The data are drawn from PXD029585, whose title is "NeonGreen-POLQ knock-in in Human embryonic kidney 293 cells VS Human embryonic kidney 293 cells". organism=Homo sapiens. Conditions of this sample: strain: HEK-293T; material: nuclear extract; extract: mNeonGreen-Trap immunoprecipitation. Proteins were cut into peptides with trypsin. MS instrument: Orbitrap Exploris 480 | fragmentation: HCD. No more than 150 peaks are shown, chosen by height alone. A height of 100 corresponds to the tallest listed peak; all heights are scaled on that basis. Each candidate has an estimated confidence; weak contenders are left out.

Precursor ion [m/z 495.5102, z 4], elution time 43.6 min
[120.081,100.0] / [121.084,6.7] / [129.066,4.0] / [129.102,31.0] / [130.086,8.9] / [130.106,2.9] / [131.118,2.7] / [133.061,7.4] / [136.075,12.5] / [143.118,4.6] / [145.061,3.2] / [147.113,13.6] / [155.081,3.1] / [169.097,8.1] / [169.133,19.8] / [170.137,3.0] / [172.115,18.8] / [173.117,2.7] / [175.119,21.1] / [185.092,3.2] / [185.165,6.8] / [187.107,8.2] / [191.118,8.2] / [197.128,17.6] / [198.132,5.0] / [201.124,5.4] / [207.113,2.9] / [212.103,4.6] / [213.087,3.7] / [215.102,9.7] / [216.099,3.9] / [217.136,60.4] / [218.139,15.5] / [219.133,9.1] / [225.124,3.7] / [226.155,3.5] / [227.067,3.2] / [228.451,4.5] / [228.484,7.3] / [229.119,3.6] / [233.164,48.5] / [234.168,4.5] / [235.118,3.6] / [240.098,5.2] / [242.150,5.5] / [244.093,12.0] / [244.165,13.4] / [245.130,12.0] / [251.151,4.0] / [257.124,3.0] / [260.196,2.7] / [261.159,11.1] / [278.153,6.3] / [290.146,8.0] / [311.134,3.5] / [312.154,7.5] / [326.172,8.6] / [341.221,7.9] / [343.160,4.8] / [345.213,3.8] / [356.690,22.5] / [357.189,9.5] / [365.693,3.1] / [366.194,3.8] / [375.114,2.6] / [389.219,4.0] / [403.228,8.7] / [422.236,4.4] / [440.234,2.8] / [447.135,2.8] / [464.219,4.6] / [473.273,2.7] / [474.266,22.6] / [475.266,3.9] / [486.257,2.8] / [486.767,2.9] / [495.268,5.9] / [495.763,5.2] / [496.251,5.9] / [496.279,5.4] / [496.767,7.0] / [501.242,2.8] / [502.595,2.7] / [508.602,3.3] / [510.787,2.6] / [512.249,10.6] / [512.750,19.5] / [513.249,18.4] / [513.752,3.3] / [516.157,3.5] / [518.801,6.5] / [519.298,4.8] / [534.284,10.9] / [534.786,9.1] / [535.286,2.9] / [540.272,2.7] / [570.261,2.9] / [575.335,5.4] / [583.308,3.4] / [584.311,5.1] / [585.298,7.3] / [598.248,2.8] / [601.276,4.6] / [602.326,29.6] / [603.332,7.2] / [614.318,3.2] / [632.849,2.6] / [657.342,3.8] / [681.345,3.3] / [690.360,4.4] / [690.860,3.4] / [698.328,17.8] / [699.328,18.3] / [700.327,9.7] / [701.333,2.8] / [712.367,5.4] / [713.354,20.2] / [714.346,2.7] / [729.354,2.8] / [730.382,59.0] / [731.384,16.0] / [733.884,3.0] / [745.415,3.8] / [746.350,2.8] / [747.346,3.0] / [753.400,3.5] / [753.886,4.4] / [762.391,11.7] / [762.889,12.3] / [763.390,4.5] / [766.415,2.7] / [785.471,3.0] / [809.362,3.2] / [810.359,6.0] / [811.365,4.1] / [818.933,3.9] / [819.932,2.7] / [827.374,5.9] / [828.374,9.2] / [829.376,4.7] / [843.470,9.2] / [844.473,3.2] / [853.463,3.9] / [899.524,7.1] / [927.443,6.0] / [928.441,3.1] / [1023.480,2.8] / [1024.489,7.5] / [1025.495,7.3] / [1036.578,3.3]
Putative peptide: VDQLGSDDIHNALKQTPK
Posterior probability: 90%
Calculated mass: 1978.0120 Da | Mass error: -0.1 ppm | Share of listed intensity explained: 16% | Cleavages seen: 15 of 17 | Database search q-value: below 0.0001 | Protein match: AT-rich interactive domain-containing protein 5B (ARID5B, Q14865) | Species: Homo sapiens
Labelled peaks: 147.113: y1; 244.165: y2; 345.213: y3; 473.273: y4; 201.124: y5+++; 785.471: y7; 899.524: y8; 1036.578: y9; 518.801: y9++; 575.335: y10++; 632.849: y11++; 422.236: y11+++; 690.360: y12++; 733.884: y13++; 762.391: y14++; 508.602: y14+++; 818.933: y15++; 215.102: b2; 343.160: b3; 753.886: b14++; 129.102: y1-H2O; 130.086: y1-NH3; 226.155: y2-H2O; 753.400: y14-H2O++; 187.107: a2; 130.106: y1-H2O isotope; 519.298: y9++ isotope; 690.860: y12++ isotope; 762.889: y14++ isotope; 763.390: y14++ 2nd isotope
Apparently also in the isolation window: MIVDPVEPHGEMK, 3+, precursor 494.58. Ions: 245.130: b2; 278.153: y2; 464.219: y4; 601.276: y5; 698.328: y6; 827.374: y7